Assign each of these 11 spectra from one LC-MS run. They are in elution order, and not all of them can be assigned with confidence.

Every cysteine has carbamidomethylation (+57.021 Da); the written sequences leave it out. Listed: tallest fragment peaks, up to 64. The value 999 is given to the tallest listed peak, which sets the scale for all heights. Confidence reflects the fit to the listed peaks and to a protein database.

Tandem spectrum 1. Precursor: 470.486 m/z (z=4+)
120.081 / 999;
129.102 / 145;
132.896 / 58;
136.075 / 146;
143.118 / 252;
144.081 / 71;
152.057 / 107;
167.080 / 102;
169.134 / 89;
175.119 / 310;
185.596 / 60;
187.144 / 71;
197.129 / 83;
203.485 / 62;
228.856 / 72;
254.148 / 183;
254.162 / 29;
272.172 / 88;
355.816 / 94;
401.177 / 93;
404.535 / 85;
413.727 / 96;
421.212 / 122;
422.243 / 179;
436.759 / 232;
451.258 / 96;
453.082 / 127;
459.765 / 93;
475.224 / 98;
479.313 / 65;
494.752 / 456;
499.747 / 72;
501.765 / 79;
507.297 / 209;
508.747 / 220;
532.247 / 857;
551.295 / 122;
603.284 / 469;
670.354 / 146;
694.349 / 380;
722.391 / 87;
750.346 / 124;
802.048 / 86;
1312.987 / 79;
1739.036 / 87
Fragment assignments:
* 120.081 = Imm-F
* 169.134 = internal-PV-CO
* 175.119 = y1
* 197.129 = internal-PV
* 254.162 = b2
* 401.177 = y3-NH3
* 459.765 = b9-H3PO4^2+
* 475.224 = y4
* 479.313 = b4
* 499.747 = b9-H2O^2+
* 508.747 = b9^2+
* 532.247 = y5
* 603.284 = y6
* 694.349 = b13-NH3^2+
* 722.391 = b7-H3PO4
* 750.346 = y7
Proposed peptides:
- RPKPSSS[Phospho]PVIFAGGQDR (prob. 0.60)
- RPKPS[Phospho]SSPVIFAGGQDR (prob. 0.20)
- RPKPSS[Phospho]SPVIFAGGQDR (prob. 0.20)
The doubt is over which residue is modified.
Species: Homo sapiens

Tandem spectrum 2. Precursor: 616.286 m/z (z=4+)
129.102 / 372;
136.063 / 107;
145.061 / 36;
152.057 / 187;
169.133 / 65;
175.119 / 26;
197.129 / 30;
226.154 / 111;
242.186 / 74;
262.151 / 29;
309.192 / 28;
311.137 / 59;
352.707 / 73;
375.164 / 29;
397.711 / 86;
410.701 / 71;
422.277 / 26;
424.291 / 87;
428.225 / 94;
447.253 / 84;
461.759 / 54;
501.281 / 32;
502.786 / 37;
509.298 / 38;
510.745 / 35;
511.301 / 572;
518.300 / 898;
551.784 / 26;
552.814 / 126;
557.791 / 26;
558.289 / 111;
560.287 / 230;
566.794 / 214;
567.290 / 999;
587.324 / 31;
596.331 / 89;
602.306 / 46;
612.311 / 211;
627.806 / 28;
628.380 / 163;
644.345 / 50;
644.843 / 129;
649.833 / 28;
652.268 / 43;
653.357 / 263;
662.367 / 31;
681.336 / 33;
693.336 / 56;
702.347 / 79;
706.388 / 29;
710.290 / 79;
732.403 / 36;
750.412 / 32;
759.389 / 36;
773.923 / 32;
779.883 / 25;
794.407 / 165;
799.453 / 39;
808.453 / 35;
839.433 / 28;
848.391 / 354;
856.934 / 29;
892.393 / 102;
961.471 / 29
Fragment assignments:
* 129.102 = y1-H2O
* 145.061 = b2
* 375.164 = b7^2+
* 422.277 = internal-PKPV
* 511.301 = y9-H3PO4^2+
* 551.784 = y9-NH3^2+
* 560.287 = y9^2+
* 628.380 = y5
* 652.268 = b6
* 702.347 = y12-H3PO4^2+
* 750.412 = b8-H3PO4
* 848.391 = b8
* 856.934 = y15-H3PO4^2+
* 961.471 = b9
Proposed peptides:
- SGTT[Phospho]PKPVINST[Phospho]PGRT[Phospho]PLRDK (prob. 0.40)
- SGTT[Phospho]PKPVINS[Phospho]TPGRT[Phospho]PLRDK (prob. 0.20)
- SGT[Phospho]TPKPVINST[Phospho]PGRT[Phospho]PLRDK (prob. 0.10)
- S[Phospho]GTTPKPVINST[Phospho]PGRT[Phospho]PLRDK (prob. 0.05)
The doubt is over which residue is modified.

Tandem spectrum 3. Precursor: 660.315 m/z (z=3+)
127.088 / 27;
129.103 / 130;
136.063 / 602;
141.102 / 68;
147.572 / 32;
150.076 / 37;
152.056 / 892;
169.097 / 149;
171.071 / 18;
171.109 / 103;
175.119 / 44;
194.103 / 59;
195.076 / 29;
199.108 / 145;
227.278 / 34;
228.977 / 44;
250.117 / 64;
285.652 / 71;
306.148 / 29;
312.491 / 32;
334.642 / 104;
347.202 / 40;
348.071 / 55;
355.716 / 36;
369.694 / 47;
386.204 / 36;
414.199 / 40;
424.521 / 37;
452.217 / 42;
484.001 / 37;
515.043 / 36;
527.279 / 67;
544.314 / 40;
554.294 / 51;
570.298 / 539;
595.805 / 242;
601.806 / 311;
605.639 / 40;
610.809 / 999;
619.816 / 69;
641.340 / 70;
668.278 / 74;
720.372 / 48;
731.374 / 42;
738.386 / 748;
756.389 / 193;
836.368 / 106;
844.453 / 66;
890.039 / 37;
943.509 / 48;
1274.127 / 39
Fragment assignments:
* 175.119 = y1
* 199.108 = b2
* 285.652 = y6-H3PO4^2+
* 334.642 = y6^2+
* 347.202 = y3
* 369.694 = y8-H3PO4^2+
* 386.204 = a5
* 414.199 = b5
* 527.279 = b6
* 554.294 = internal-PASGLQ
* 570.298 = y6-H3PO4
* 641.340 = y7-H3PO4
* 668.278 = y6
* 738.386 = b8-H2O
* 756.389 = b8
* 836.368 = y8
Proposed peptides:
- TPASGLQTPTSTPAPGS[Phospho]ATR selected as M+1 (prob. 0.85)
- TPASGLQTPTSTPAPGSAT[Phospho]R selected as M+1 (prob. 0.05)
The doubt is over which residue is modified.
Molecular formula: C79H133N24O33P
Matched intensity: 34%
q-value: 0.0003
Species: Homo sapiens

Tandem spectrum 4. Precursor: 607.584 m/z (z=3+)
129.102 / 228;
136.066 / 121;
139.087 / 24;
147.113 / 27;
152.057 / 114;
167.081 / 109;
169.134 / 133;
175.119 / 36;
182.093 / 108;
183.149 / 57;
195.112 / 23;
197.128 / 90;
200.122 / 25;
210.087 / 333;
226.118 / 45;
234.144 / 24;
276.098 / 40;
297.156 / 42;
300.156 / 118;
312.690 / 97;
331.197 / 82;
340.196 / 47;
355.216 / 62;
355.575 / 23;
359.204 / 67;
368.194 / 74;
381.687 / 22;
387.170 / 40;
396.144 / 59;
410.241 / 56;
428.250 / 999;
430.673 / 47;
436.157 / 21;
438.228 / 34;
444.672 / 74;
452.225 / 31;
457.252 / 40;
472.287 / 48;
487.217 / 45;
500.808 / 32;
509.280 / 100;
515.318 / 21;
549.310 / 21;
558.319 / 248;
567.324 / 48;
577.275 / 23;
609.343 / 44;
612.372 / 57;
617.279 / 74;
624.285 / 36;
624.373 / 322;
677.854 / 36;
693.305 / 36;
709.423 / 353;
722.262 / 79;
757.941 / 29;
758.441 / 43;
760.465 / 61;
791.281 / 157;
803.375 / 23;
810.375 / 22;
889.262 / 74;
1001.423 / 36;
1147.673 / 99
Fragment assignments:
* 129.102 = y1-H2O
* 147.113 = y1
* 234.144 = y2
* 312.690 = y6^2+
* 331.197 = y3
* 410.241 = y4-H2O
* 428.250 = y4
* 624.373 = y6
* 722.262 = b6-H3PO4
* 889.262 = b7-H3PO4
Proposed peptides:
- S[Phospho]QSRS[Phospho]NS[Phospho]PLPVPPSK (prob. 0.40)
- S[Phospho]QS[Phospho]RSNS[Phospho]PLPVPPSK (prob. 0.35)
- SQS[Phospho]RS[Phospho]NS[Phospho]PLPVPPSK (prob. 0.15)
The doubt is over which residue is modified.
Species: Homo sapiens

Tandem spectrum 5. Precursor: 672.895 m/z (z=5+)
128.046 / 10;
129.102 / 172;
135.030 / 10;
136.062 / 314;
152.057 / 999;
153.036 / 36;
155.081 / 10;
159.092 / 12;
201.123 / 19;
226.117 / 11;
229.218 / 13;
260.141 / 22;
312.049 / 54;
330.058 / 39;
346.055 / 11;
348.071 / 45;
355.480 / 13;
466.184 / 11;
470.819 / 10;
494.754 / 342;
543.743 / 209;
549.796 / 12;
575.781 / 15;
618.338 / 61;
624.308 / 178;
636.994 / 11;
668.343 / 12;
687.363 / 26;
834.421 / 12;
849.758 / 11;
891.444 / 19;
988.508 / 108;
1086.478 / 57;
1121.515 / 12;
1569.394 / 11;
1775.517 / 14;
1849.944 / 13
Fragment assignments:
* 129.102 = y1-H2O
* 201.123 = b2
* 494.754 = y8^2+
* 687.363 = y5
* 891.444 = y15^2+
* 988.508 = y8
Proposed peptides:
- SLDDKPY[Phospho]KCTECEKSFSQSSTLFQHQK selected as M+2 (prob. 0.20)
- SLDDKPYKCT[Phospho]ECEKSFSQSSTLFQHQK selected as M+2 (prob. 0.15)
- SLDDKPYKCTECEKSFSQS[Phospho]STLFQHQK selected as M+2 (prob. 0.05)
- SLDDKPY[Phospho]KCTECEKSFSQ[Deamidated]SSTLFQHQK selected as M+1 (prob. 0.05)

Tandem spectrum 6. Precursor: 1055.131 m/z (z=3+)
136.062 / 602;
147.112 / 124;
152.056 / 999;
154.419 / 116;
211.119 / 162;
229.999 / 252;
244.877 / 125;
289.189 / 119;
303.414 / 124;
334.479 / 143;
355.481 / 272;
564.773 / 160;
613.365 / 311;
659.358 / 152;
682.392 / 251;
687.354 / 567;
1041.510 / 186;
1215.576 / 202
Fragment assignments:
* 147.112 = y1
* 211.119 = b2-NH3
* 289.189 = y3
* 564.773 = b10^2+
* 613.365 = y6
* 659.358 = a6
* 682.392 = y7-H2O
* 687.354 = b6
* 1041.510 = b9
* 1215.576 = b11
Proposed peptides:
- ARPSQFPEQSSS[Phospho]AQQN[Deamidated]GS[Phospho]VSDISPVQAAK selected as M+1 (prob. 0.25)
- ARPSQFPEQSSSAQQNGS[Phospho]VSDIS[Phospho]PVQAAK selected as M+2 (prob. 0.20)
- ARPSQFPEQSSSAQQNGSVS[Phospho]DIS[Phospho]PVQAAK selected as M+2 (prob. 0.20)
- ARPSQFPEQSSS[Phospho]AQQNGSVSDIS[Phospho]PVQAAK selected as M+2 (prob. 0.10)

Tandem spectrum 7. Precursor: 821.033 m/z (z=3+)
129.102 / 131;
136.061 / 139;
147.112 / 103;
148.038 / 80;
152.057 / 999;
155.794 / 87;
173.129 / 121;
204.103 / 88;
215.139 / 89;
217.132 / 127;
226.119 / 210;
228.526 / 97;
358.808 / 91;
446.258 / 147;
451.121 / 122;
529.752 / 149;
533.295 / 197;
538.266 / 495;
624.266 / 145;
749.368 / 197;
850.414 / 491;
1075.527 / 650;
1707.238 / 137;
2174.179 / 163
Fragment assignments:
* 129.102 = y1-H2O
* 147.112 = y1
* 173.129 = a2
* 226.119 = internal-QP
* 446.258 = y4
* 529.752 = y10-NH3^2+
* 533.295 = y5
* 538.266 = y10^2+
* 749.368 = y7
* 850.414 = y8
* 1075.527 = y10
Proposed peptides:
- SLFTS[Phospho]QPSGEAEAPQTTDSPTTK selected as M+1 (prob. 0.30)
- SLFTSQPS[Phospho]GEAEAPQTTDSPTTK selected as M+1 (prob. 0.25)
- S[Phospho]LFTSQPSGEAEAPQTTDSPTTK selected as M+1 (prob. 0.20)
- SLFT[Phospho]SQPSGEAEAPQTTDSPTTK selected as M+1 (prob. 0.15)
The doubt is over which residue is modified.
Species: Homo sapiens

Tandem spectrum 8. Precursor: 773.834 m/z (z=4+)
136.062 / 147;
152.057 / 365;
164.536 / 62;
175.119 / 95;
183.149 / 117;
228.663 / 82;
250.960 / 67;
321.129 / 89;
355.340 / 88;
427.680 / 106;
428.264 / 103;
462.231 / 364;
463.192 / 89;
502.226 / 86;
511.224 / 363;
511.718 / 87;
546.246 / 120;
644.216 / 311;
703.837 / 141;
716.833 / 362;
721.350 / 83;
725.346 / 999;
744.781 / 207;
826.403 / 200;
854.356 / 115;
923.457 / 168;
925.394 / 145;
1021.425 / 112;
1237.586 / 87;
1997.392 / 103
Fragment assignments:
* 175.119 = y1
* 321.129 = b4-H3PO4
* 427.680 = b8^2+
* 462.231 = y9-H3PO4^2+
* 463.192 = b9^2+
* 502.226 = y9-H2O^2+
* 511.224 = y9^2+
* 546.246 = b6-H3PO4
* 644.216 = b6
* 703.837 = b14-H3PO4^2+
* 826.403 = y8-H3PO4
* 854.356 = b8
* 923.457 = y9-H3PO4
* 925.394 = b9
* 1021.425 = y9
Proposed peptides:
- HGGS[Phospho]PQPLATT[Phospho]PLSQEPVNPPSEAS[Phospho]PTR (prob. 0.50)
- HGGS[Phospho]PQPLATTPLS[Phospho]QEPVNPPSEAS[Phospho]PTR (prob. 0.15)
- HGGS[Phospho]PQPLAT[Phospho]TPLSQEPVNPPSEAS[Phospho]PTR (prob. 0.05)
- HGGS[Phospho]PQPLATT[Phospho]PLSQEPVNPPSEASPT[Phospho]R (prob. 0.05)
The doubt is over which residue is modified.

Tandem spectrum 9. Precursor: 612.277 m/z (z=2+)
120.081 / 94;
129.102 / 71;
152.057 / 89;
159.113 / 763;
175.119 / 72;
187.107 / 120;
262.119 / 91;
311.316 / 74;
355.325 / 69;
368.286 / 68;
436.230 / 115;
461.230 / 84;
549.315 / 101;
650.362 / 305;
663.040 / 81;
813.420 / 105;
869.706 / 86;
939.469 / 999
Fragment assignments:
* 120.081 = Imm-F
* 159.113 = a2
* 175.119 = y1
* 187.107 = b2
* 262.119 = internal-NF
* 436.230 = y3
* 549.315 = y4
* 650.362 = y5
* 813.420 = y6
* 939.469 = y8-H3PO4
Proposed peptides:
- SVGS[Phospho]YTINFR (prob. 0.99)
Molecular formula: C51H79N14O19P
Matched intensity: 82%
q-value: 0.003
Species: Homo sapiens

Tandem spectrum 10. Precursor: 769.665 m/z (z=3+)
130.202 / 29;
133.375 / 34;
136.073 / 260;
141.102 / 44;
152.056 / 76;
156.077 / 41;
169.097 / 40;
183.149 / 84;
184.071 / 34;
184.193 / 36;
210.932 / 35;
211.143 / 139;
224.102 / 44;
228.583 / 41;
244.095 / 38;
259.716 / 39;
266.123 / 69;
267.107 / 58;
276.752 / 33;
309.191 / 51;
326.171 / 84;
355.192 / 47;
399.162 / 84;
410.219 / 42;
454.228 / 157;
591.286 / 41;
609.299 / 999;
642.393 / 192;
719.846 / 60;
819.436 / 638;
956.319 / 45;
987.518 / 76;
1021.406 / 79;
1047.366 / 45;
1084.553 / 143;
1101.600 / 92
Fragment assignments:
* 136.073 = Imm-Y
* 141.102 = internal-PA-CO
* 156.077 = y1
* 169.097 = internal-PA
* 183.149 = internal-PL-CO
* 211.143 = internal-PL
* 266.123 = y2-H2O
* 267.107 = y2-NH3
* 326.171 = internal-PLD
* 399.162 = y3
* 410.219 = y7^2+
* 454.228 = internal-PLDQ
* 591.286 = y5-H2O
* 609.299 = y5
* 819.436 = y7
* 956.319 = b8
* 987.518 = y9
* 1021.406 = b9-H3PO4
Proposed peptides:
- STLQDS[Phospho]DEYSNPAPLPLDQH (prob. 0.35)
- S[Phospho]TLQDSDEYSNPAPLPLDQH (prob. 0.30)
- ST[Phospho]LQDSDEYSNPAPLPLDQH (prob. 0.20)
The doubt is over which residue is modified.
Species: Homo sapiens

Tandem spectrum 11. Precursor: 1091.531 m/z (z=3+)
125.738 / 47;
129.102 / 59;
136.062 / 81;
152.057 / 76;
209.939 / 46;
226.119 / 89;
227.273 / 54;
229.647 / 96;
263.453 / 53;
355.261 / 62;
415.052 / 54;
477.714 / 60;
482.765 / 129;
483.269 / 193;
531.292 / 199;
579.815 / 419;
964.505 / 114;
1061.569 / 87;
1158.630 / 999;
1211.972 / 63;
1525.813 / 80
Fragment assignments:
* 226.119 = internal-QP
* 482.765 = y10^2+
* 483.269 = y10^2+ isotope
* 531.292 = y11^2+
* 579.815 = y12^2+
* 1061.569 = y11
* 1158.630 = y12
* 1525.813 = y16
Proposed peptides:
- TVCGS[Phospho]PLAAQPSPSAELPQAAPPPPGSPSLPGR selected as M+1 (prob. 0.25)
- TVCGSPLAAQPS[Phospho]PSAELPQAAPPPPGSPSLPGR selected as M+1 (prob. 0.20)
The doubt is over which residue is modified.

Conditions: This sample is of Homo sapiens origin. The study asks how bone marrow adipocytes change the signalling of acute lymphoblastic leukaemia cells. Nalm-6 cells were co-cultured with 3T3-L1 adipocytes or pre-adipocytes for 24 or 72 h, then profiled by label-free phosphoproteomics. There were two biological replicates per condition, each injected twice. Recorded for this sample: strain: Nalm-6; material: leukaemia cells isolated from co-culture; health: acute lymphoblastic leukaemia; medium: RPMI 1640 with 10% FBS; extract: phosphopeptides (TiO2 enrichment). The protease here was trypsin. Note that the instrument was Q Exactive.